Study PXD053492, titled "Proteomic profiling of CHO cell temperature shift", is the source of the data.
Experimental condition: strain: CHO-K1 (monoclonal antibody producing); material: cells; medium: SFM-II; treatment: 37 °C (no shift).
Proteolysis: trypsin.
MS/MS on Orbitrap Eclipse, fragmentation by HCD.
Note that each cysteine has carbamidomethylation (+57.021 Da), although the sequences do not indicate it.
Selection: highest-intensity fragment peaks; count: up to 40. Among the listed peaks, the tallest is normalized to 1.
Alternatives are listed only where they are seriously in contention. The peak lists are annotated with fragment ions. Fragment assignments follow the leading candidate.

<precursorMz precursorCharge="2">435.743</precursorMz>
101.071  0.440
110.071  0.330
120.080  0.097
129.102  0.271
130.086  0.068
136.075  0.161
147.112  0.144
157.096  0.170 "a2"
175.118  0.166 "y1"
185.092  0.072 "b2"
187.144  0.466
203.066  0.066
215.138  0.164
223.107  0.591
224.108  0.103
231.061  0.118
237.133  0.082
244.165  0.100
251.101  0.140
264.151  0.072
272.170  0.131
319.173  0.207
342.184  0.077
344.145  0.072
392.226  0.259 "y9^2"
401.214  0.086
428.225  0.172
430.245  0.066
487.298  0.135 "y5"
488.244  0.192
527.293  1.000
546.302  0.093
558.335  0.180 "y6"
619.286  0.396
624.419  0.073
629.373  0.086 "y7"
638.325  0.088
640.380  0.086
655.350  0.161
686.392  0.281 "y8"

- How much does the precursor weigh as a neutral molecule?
  M = (m/z − 1.00728) × 2 = 869.471 Da.

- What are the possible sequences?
  SPGAAGLAAR
Match probability: 0.99

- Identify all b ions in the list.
  b2.